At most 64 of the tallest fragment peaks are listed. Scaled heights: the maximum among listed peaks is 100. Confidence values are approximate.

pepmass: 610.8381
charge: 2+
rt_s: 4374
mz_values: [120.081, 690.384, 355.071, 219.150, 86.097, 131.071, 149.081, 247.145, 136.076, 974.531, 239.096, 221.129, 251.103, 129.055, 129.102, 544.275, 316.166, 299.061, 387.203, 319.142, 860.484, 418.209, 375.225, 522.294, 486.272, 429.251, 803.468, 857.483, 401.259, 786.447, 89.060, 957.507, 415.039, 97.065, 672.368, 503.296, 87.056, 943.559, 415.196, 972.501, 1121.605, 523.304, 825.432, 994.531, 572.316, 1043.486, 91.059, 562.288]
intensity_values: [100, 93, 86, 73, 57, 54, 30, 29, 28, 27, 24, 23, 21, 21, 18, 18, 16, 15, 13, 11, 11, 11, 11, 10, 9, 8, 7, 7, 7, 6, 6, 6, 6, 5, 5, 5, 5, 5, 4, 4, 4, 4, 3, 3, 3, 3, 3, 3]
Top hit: VFNGIPAFLDK
Posterior probability: 99%
PTMs: none
Formula: C59H89N13O15
Precursor mass error: +1.3 ppm
Intensity explained: 57%
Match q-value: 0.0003
Precursor neutral mass: 1219.662 Da
Residues the ladder does not order: P6-A7, L9-K11
Marked peaks: F immonium 120.081, y6 690.384, a2 219.150, L/I immonium 86.097, b2 247.145, y9 974.531, y1-H2O 129.102, internal PAFLD 544.275, internal PAF 316.166, internal FNG 319.142, y8 860.484, b4 418.209, y3 375.225, y4 522.294, internal IPAF 429.251, y7 803.468, y7-NH3 786.447, y9-NH3 957.507, y6-H2O 672.368, N immonium 87.056, y10 1121.605

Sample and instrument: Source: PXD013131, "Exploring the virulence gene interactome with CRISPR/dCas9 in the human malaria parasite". The specimen is from Plasmodium falciparum 3D7. Protein cleavage by trypsin. Precursors were fragmented using HCD; instrument: Q Exactive HF-X.